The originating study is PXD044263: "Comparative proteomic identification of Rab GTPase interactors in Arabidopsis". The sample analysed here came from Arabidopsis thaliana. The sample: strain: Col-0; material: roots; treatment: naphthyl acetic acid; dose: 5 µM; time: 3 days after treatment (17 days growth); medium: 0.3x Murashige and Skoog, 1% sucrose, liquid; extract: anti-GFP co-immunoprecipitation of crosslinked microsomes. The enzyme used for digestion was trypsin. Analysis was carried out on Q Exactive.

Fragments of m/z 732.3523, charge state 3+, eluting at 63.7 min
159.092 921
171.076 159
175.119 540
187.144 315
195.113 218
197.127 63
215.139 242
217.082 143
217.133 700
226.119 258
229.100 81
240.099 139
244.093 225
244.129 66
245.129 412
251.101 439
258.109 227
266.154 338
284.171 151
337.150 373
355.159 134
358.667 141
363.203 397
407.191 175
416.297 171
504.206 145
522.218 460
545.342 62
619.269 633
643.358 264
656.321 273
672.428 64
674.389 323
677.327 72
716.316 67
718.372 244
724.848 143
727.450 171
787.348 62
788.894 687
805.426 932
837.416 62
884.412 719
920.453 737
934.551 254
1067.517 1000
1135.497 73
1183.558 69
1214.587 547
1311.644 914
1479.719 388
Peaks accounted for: 1067.517 -> y8; 805.426 -> y6; 1311.644 -> y10; 920.453 -> y7; 884.412 -> b8; 217.133 -> int PF-CO; 788.894 -> y13++; 619.269 -> b5; 1214.587 -> y9; 522.218 -> b4; 251.101 -> a2; 245.129 -> int PF; 363.203 -> int PPPA; 1479.719 -> y12; 674.389 -> y5; 656.321 -> y10++; 195.113 -> int PP; 407.191 -> b3; 416.297 -> y3; 504.206 -> b4-H2O; 358.667 -> b6++; 716.316 -> b6; 244.129 -> int KD; 545.342 -> y4; 837.416 -> y14++
Proposed peptides: {"DYKDPPPAPFFDMEELRK": "99%"}
Molecular formula: C101H147N23O30S | Intensity explained: 65% | Backbone bonds with an ion: 12 of 17 | Taxon: Arabidopsis thaliana | Measured neutral mass: 2194.035 Da